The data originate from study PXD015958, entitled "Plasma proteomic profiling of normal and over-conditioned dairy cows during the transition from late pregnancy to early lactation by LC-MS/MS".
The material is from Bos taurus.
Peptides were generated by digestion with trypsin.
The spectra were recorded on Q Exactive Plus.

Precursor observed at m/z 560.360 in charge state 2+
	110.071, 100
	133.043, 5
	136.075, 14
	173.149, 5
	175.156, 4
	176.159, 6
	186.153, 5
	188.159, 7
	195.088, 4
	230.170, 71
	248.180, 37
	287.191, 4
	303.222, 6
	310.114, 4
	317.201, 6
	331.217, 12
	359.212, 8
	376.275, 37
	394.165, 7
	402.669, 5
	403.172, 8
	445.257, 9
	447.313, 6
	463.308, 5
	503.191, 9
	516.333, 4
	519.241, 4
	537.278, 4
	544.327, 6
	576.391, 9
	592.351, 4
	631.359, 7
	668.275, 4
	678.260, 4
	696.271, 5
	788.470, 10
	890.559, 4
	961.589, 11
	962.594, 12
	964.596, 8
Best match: [TMT6plex]-SLGGSIK[TMT6plex] (outside chance) or [TMT6plex]-GLSGSIK[TMT6plex] (outside chance)
Different peptides fit this precursor.
Precursor neutral mass: 1118.705 Da
Fragment matches (best match):
376.275	y1
576.391	y3
317.201	b1
544.327	b4
631.359	b5
516.333	a4
230.170	cleaved tag